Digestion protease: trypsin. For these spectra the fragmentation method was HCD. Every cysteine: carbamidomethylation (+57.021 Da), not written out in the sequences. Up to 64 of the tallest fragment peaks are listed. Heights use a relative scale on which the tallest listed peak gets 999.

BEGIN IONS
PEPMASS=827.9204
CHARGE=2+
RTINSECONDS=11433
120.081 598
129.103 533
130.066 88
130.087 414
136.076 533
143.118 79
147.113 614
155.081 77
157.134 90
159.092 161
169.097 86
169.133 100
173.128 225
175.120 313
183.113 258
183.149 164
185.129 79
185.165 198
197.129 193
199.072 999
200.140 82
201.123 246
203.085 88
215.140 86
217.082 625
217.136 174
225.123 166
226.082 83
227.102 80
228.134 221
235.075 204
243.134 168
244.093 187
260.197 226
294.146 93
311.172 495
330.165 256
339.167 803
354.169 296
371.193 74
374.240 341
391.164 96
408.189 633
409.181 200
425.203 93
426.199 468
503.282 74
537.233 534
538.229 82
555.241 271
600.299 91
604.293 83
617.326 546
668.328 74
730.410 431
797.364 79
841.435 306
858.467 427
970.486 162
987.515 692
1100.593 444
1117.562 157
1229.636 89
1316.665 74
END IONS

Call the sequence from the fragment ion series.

The precursor is at m/z 827.9204, its charge is 2+, and its neutral mass is 1653.826 Da.

Series: y; read from: C-terminus; start: water plus a proton (19.018):
y1 147.113: +128.095 = K
y2 260.197: +113.084 = L/I
y3 374.240: +114.043 = N
y4 503.282: +129.042 = E
y5 617.326: +114.044 = N
y6 730.410: +113.084 = L/I
y7 858.467: +128.057 = Q
y8 987.515: +129.048 = E
y9 1100.593: +113.078 = L/I
y10 1229.636: +129.043 = E
y11 1316.665: +87.029 = S
MH+ minus the last y ion: 338.17 = an open gap

b ladder as read from the N-terminus, with a proton (1.007) as the base:
b? 226.082: +225.075 = an open gap
b? 339.167: +113.085 = L/I
b? 426.199: +87.032 = S
b? 555.241: +129.042 = E
b? 668.328: +113.087 = L/I
b? 797.364: +129.036 = E

Partial sequence: [225.075]LSELEQLNENLK. Read L as L or I.

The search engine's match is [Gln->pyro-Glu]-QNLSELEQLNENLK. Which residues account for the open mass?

225.075 Da is [Gln->pyro-Glu]-QN, whose residues add up to 225.075.
The peptide's calculated mass is 1653.821 Da.

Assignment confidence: near certain
Peak labels: y1-H2O = 129.103; y1-NH3 = 130.087; y1 = 147.113; int LS-CO = 173.128; int LS-H2O = 183.113; int SE-H2O = 199.072; int NL-CO = 200.140; int LS = 201.123; int EL-CO = 215.140; int SE = 217.082; int EL-H2O = 225.123; b2 = 226.082; int NL = 228.134; int EL = 243.134; int NE = 244.093; y2 = 260.197; a3 = 311.172; int LSE = 330.165; b3 = 339.167; int LEQ = 371.193; y3 = 374.240; b4-H2O = 408.189; b4 = 426.199; y4 = 503.282; b5-H2O = 537.233; b5 = 555.241; y5-NH3 = 600.299; y5 = 617.326; b6 = 668.328; y6 = 730.410; b7 = 797.364; y7-NH3 = 841.435; y7 = 858.467; y8-NH3 = 970.486; y8 = 987.515; y9 = 1100.593; y10 = 1229.636; y11 = 1316.665